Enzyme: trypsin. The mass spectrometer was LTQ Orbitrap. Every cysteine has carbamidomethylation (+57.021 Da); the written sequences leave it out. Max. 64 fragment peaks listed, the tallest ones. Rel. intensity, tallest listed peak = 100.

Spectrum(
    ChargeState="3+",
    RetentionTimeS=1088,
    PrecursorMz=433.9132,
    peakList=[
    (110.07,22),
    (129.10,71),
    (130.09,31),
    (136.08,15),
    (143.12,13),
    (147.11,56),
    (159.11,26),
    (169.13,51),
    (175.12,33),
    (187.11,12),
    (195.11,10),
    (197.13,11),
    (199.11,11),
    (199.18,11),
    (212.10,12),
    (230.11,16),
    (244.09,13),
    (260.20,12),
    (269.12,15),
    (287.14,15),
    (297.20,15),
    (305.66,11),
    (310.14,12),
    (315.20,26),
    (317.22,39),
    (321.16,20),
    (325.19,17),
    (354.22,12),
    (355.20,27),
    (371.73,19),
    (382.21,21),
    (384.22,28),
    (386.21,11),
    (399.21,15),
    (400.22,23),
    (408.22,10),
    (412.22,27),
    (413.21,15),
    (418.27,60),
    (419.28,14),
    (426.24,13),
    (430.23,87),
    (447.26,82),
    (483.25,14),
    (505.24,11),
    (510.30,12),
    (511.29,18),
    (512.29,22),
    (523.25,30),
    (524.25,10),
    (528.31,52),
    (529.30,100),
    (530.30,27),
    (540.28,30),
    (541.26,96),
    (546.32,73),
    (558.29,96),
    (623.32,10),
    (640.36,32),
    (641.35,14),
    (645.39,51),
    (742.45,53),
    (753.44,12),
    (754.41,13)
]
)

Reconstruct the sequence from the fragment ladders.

Taking the precursor at m/z 433.9132 with its charge of 3+, we get a neutral mass of 1298.718 Da.

The y ladder begins at 19.018 (water plus a proton) and is read from the C-terminus:
y1 147.11: +128.09 = K
y2 260.20: +113.09 = L/I
y3 317.22: +57.02 = G
y4 418.27: +101.05 = T
y5 546.32: +128.05 = Q
y6 645.39: +99.07 = V
y7 742.45: +97.06 = P
End of the y ladder to MH+: 557.28 = a gap of unknown composition

b series, N-terminal residue first, counted from a proton (1.007):
b 315.20: +314.19 = a gap, perhaps K + W
b 430.23: +115.03 = D
b 558.29: +128.06 = Q
b 754.41: +196.12 = a gap, perhaps P + V

Result: {314.19}DQPVQTGLK, incomplete where a mass is shown. L = Leu or Ile.

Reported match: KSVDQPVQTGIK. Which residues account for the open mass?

KSV accounts for the 314.19 gap (calc. 314.195).
Calculated mass 1298.719 Da; observed 1298.718 Da.

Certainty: 99%
Annotation: 147.11 [y1] | 260.20 [y2] | 317.22 [y3] | 159.11 [y3++] | 418.27 [y4] | 546.32 [y5] | 645.39 [y6] | 742.45 [y7] | 371.73 [y7++] | 315.20 [b3] | 430.23 [b4] | 558.29 [b5] | 754.41 [b7] | 129.10 [y1-H2O] | 130.09 [y1-NH3] | 528.31 [y5-H2O] | 529.30 [y5-NH3] | 199.11 [b2-NH3] | 412.22 [b4-H2O] | 540.28 [b5-H2O] | 541.26 [b5-NH3] | 483.25 [b9-H2O++] | 530.30 [a5] | 169.13 [internal PV-CO] | 187.11 [internal SV] | 197.13 [internal PV] | 230.11 [internal QT] | 269.12 [internal QTG-H2O] | 287.14 [internal QTG] | 325.19 [internal QPV] | 400.22 [internal QTGI]